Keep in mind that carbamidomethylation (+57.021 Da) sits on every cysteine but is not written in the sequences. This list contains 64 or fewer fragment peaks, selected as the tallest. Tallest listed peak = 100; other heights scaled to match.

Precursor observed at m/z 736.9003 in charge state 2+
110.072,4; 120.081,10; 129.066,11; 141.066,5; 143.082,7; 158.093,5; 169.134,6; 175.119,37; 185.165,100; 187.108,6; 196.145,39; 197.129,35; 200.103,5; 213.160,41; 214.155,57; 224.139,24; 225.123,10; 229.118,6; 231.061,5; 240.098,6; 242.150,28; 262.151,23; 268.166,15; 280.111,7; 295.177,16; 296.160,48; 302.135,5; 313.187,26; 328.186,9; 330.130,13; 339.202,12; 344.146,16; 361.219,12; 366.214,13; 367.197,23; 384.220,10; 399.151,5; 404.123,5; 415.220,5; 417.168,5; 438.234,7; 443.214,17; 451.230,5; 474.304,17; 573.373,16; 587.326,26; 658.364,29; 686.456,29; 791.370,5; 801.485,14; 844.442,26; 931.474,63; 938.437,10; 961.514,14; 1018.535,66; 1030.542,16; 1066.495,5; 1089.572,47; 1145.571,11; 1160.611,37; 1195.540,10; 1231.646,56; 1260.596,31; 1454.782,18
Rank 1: QLAAAGCDIVLVSR
Assignment confidence: near certain, 99%
Monoisotopic mass: 1471.7817 Da; Matched intensity: 64%; Bonds covered: 12 of 13; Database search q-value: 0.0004; Order not fixed by the main ion series: Q1-L2
Identified fragments: 175.119 [y1 +R] | 262.151 [y2 +S] | 361.219 [y3 +V] | 474.304 [y4 +L] | 573.373 [y5 +V] | 686.456 [y6 +I] | 801.485 [y7 +D] | 961.514 [y8 +C] | 1018.535 [y9 +G] | 1089.572 [y10 +A] | 1160.611 [y11 +A] | 1231.646 [y12 +A] | 242.150 [b2 +QL] | 313.187 [b3 +A] | 384.220 [b4 +A] | 158.093 [y1-NH3] | 224.139 [b2-H2O] | 225.123 [b2-NH3] | 295.177 [b3-H2O] | 296.160 [b3-NH3] | 366.214 [b4-H2O] | 367.197 [b4-NH3] | 438.234 [b5-NH3] | 214.155 [a2] | 129.066 [int. AG] | 143.082 [int. AA] | 185.165 [int. IV-CO] | 187.108 [int. VS] | 200.103 [int. AAG] | 213.160 [int. IV] | 229.118 [int. DI] | 328.186 [int. DIV] | 404.123 [int. AGCD]

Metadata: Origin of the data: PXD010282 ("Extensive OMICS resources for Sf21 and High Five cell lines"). Species in the dataset: Spodoptera frugiperda and Trichoplusia ni. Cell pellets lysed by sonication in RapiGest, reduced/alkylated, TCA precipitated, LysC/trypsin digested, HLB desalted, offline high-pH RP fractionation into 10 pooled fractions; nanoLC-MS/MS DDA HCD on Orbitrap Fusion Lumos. The sample: strain: Sf21; material: cells; extract: tryptic peptides, high pH reversed-phase prefractionated; method: MaxQuant Andromeda peak list, HCD FTMS. Cleavage enzyme: trypsin. Fragments with a clear isotope pattern were recalculated as singly charged ions.